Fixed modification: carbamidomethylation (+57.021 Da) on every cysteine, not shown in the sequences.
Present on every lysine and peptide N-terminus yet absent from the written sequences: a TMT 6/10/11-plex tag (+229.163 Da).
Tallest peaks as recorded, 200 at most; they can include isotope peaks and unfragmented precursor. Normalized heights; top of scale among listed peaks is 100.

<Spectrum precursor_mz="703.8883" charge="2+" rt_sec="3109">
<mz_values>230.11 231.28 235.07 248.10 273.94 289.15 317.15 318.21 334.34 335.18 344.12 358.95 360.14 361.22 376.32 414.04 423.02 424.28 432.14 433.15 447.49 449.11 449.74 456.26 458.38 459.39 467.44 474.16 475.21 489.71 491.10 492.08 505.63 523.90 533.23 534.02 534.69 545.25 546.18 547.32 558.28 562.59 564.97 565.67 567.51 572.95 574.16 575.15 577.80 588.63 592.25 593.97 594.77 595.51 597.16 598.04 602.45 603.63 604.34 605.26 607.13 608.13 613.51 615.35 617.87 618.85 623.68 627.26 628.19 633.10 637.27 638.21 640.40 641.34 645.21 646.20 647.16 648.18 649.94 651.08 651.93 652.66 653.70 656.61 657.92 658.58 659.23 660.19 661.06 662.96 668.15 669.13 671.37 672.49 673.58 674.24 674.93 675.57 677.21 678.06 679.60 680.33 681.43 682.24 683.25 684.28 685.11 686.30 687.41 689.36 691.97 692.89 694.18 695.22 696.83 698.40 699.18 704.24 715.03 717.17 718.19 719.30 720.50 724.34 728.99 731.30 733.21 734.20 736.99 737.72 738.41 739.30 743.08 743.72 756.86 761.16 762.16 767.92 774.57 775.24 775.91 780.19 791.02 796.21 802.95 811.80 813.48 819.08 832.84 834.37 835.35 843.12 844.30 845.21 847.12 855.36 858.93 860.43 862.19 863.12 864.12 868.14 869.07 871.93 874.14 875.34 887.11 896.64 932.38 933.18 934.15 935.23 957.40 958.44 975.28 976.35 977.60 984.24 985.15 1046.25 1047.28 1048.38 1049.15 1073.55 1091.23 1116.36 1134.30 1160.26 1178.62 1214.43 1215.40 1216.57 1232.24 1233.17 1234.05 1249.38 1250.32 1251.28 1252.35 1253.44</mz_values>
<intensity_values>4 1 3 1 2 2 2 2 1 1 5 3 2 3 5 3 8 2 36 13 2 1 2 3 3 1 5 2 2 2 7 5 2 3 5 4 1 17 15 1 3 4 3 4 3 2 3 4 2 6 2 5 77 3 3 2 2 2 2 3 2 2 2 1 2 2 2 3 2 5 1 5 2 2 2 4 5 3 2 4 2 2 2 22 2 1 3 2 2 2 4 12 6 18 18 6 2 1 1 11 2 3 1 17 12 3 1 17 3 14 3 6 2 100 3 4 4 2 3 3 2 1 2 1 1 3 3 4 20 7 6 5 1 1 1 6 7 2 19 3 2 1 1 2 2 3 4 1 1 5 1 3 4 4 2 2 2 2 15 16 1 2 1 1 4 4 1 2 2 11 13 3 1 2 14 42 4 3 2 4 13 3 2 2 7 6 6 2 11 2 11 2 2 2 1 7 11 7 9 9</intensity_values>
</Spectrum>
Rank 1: SDTLSEAISVR [99%]
Modifications: only the fixed ones
Molecular formula: C56[13C]4H104N15[15N]O22
Monoisotopic mass: 1405.7616 Da
Share of listed intensity explained: 13%
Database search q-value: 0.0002
Organism: Mus musculus
Order taken from the database: T3-L4, I8-S9, V10-R11
Annotation:
273.94 → y2+
317.15 → b1+
414.04 → b2-H2O+
432.14 → b2+
433.15 → b2+ iso1
545.25 → y5+
646.20 → b4+
674.24 → y6+
733.21 → b5+
761.16 → y7+
844.30 → b6-H2O+
862.19 → b6+
933.18 → b7+
975.28 → y9+

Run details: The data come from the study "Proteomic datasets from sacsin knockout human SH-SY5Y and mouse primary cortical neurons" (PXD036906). Material from Mus musculus was analysed. enzyme=trypsin. Fragmentation by CID. MS2 resolution: low (0.5 m/z tolerance).